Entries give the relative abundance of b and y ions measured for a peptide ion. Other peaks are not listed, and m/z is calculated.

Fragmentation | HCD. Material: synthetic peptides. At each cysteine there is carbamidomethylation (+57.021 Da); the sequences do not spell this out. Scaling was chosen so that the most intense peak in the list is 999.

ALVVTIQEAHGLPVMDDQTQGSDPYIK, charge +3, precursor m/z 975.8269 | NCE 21
1232.700;999 <b(12)>
847.391;976 <y(15)^2+>
520.313;465 <y(4)>
779.393;372 <y(7)>
1272.108;279 <y(23)^2+>
284.197;256 <b(3)>
1008.500;232 <y(9)>
1321.642;232 <y(24)^2+>
185.128;186 <b(2)>
749.330;186 <y(13)^2+>
907.452;186 <y(8)>
147.113;163 <y(1)>
1366.612;163 <y(12)>
1428.821;163 <b(14)>
383.265;139 <b(4)>
1010.014;139 <b(19)^2+>
1165.042;139 <y(21)^2+>
635.340;116 <y(5)>
714.914;116 <b(14)^2+>
1497.653;116 <y(13)>
260.197;93 <y(2)>
616.854;93 <b(12)^2+>
665.380;93 <b(13)^2+>
722.372;93 <y(6)>
1101.013;93 <y(20)^2+>
1221.584;93 <y(22)^2+>
1371.176;93 <y(25)^2+>
484.313;70 <b(5)>
1074.044;70 <b(20)^2+>
1102.554;70 <b(21)^2+>
1251.585;70 <y(11)>
1559.861;70 <b(15)>
1693.774;70 <y(15)>
504.753;46 <y(9)^2+>
568.783;46 <y(10)^2+>
597.397;46 <b(6)>
959.491;46 <b(18)^2+>
1119.616;46 <b(11)>
1136.558;46 <y(10)>
1203.584;46 <b(23)^2+>
1333.642;46 <b(25)^2+>
1390.184;46 <b(26)^2+>
560.311;23 <b(11)^2+>
626.296;23 <y(11)^2+>
1146.070;23 <b(22)^2+>

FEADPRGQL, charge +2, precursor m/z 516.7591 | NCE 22
756.400;999 <y(7)>
277.118;749 <b(2)>
570.336;749 <y(5)>
463.182;200 <b(4)>
685.363;180 <y(6)>
885.442;120 <y(8)>
348.155;110 <b(3)>
451.212;80 <b(8)^2+>
443.225;30 <y(8)^2+>
901.416;30 <b(8)>
132.102;20 <y(1)>
378.704;20 <y(7)^2+>
716.336;10 <b(6)>

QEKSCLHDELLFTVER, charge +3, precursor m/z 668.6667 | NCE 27
651.346;999 <y(5)>
764.430;567 <y(6)>
504.278;351 <y(4)>
873.946;270 <y(14)^2+>
175.119;243 <y(1)>
877.514;243 <y(7)>
1121.584;243 <y(9)>
809.898;216 <y(13)^2+>
1006.557;189 <y(8)>
629.825;162 <y(10)^2+>
258.108;108 <b(2)>
403.230;108 <y(3)>
620.785;108 <b(10)^2+>
564.243;81 <b(9)^2+>
677.327;81 <b(11)^2+>
499.722;54 <b(8)^2+>
766.382;54 <y(12)^2+>
1258.643;54 <y(10)>
304.162;27 <y(2)>
442.208;27 <b(7)^2+>
686.367;27 <y(11)^2+>
938.467;27 <y(15)^2+>

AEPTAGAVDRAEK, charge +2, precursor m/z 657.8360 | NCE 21
557.796;999 <y(11)^2+>
845.448;90 <y(8)>
503.294;70 <y(4)>
470.225;50 <b(5)>
201.087;40 <b(2)>
812.378;40 <b(9)>
147.113;30 <y(1)>
1168.559;30 <b(12)>
598.283;20 <b(7)>
717.389;20 <y(6)>
916.485;20 <y(9)>

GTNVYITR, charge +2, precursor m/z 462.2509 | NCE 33
552.314;999 <y(4)>
273.119;380 <b(3)>
389.251;380 <y(3)>
651.382;330 <y(5)>
159.076;240 <b(2)>
765.425;230 <y(6)>
175.119;210 <y(1)>
276.167;150 <y(2)>

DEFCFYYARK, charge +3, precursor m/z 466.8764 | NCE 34
537.314;999 <y(4)>
700.378;979 <y(5)>
847.446;799 <y(6)>
504.242;529 <y(7)^2+>
245.077;480 <b(2)>
374.251;400 <y(3)>
147.113;330 <y(1)>
424.227;170 <y(6)^2+>
577.776;170 <y(8)^2+>
1007.477;140 <y(7)>
350.692;120 <y(5)^2+>
303.214;90 <y(2)>
392.145;80 <b(3)>
269.161;70 <y(4)^2+>
552.176;30 <b(4)>
187.629;20 <y(3)^2+>

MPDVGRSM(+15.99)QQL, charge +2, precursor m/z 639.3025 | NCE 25
573.782;999 <y(10)^2+>
835.409;230 <y(7)>
1049.504;200 <y(9)>
1146.557;190 <y(10)>
344.127;120 <b(3)>
934.477;120 <y(8)>
1018.444;110 <b(9)>
443.196;90 <b(4)>
890.386;60 <b(8)>
229.101;50 <b(2)>
260.160;50 <y(2)>
509.726;50 <b(9)^2+>
622.286;40 <y(5)>
656.318;40 <b(6)>
132.102;20 <y(1)>
525.256;20 <y(9)^2+>
778.388;20 <y(6)>
535.254;10 <y(4)>

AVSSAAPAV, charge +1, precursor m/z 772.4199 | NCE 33
286.176;999 <y(3)>
357.213;200 <y(4)>
416.214;110 <b(5)>
171.113;80 <b(2)>
189.123;80 <y(2)>
487.251;70 <b(6)>
258.145;60 <b(3)>
345.177;30 <b(4)>
584.304;10 <b(7)>
655.341;10 <b(8)>

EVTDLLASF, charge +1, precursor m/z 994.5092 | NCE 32
445.193;999 <b(4)>
330.166;919 <b(3)>
558.277;909 <b(5)>
229.118;509 <b(2)>
671.361;300 <b(6)>
253.118;160 <y(2)>
742.398;160 <b(7)>
166.086;50 <y(1)>
324.155;40 <y(3)>
829.430;30 <b(8)>
437.239;20 <y(4)>

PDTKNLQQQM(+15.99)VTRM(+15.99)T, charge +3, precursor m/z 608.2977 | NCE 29
524.250;999 <y(4)>
623.318;963 <y(5)>
770.354;726 <y(6)>
213.087;636 <b(2)>
797.415;527 <b(7)>
863.417;509 <y(14)^2+>
898.412;472 <y(7)>
463.241;400 <b(8)^2+>
805.903;400 <y(13)^2+>
423.202;345 <y(3)>
527.270;327 <b(9)^2+>
669.357;309 <b(6)>
399.211;254 <b(7)^2+>
1026.471;254 <y(8)>
556.273;236 <b(5)>
600.788;218 <b(10)^2+>
314.135;200 <b(3)>
925.474;200 <b(8)>
442.230;182 <b(4)>
755.379;145 <y(12)^2+>
267.101;127 <y(2)>
513.739;127 <y(8)^2+>
449.710;91 <y(7)^2+>
577.768;91 <y(9)^2+>
120.066;73 <y(1)>
650.322;73 <b(11)^2+>
778.896;73 <b(13)^2+>
335.182;54 <b(6)^2+>
385.680;54 <y(6)^2+>
634.310;54 <y(10)^2+>
1154.529;54 <y(9)>
312.163;36 <y(5)^2+>
852.414;36 <b(14)^2+>
1053.532;36 <b(9)>
212.105;18 <y(3)^2+>
700.846;18 <b(12)^2+>
1381.656;18 <y(11)>

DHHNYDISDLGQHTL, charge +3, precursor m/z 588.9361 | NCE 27
391.646;999 <b(6)^2+>
782.285;649 <b(6)>
555.289;619 <y(5)>
870.432;460 <y(8)>
549.218;420 <b(9)^2+>
668.373;290 <y(6)>
448.188;280 <b(7)^2+>
370.208;220 <y(3)>
783.400;220 <y(7)>
491.704;170 <b(8)^2+>
1097.428;170 <b(9)>
895.369;140 <b(7)>
667.258;120 <b(5)>
334.133;100 <b(5)^2+>
504.195;100 <b(4)>
334.690;90 <y(6)^2+>
390.152;80 <b(3)>
253.093;60 <b(2)>
498.267;60 <y(4)>
435.719;50 <y(8)^2+>
605.760;50 <b(10)^2+>
983.516;50 <y(9)>
233.150;40 <y(2)>
132.102;30 <y(1)>
634.271;30 <b(11)^2+>
982.401;30 <b(8)>
252.601;20 <b(4)^2+>
392.203;20 <y(7)^2+>

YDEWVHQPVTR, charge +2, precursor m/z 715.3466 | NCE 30
737.405;999 <y(6)>
472.288;559 <y(4)>
600.346;380 <y(5)>
836.474;370 <y(7)>
408.140;310 <b(3)>
576.301;290 <y(9)^2+>
511.780;180 <y(8)^2+>
279.098;170 <b(2)>
369.206;170 <y(6)^2+>
594.219;170 <b(4)>
958.405;160 <b(7)>
633.815;140 <y(10)^2+>
830.347;130 <b(6)>
1022.553;120 <y(8)>
693.288;110 <b(5)>
175.119;70 <y(1)>
418.741;70 <y(7)^2+>
1151.596;50 <y(9)>
276.167;40 <y(2)>
1266.623;20 <y(10)>
1154.526;10 <b(9)>

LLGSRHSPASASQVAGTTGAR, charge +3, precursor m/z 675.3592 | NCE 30
633.331;999 <y(7)>
646.839;687 <b(13)^2+>
732.400;531 <y(8)>
562.294;500 <y(6)>
696.373;437 <b(14)^2+>
582.810;250 <b(12)^2+>
539.294;219 <b(11)^2+>
860.458;187 <y(9)>
899.451;187 <y(19)^2+>
947.490;187 <y(10)>
503.775;156 <b(10)^2+>
731.892;156 <b(15)^2+>
751.421;156 <b(7)>
460.259;125 <b(9)^2+>
505.273;125 <y(5)>
919.511;94 <b(9)>
1105.560;94 <y(12)>
637.328;62 <y(14)^2+>
664.389;62 <b(6)>
1018.528;62 <y(11)>
1077.580;62 <b(11)>
1164.612;62 <b(12)>
303.178;31 <y(3)>
760.402;31 <b(16)^2+>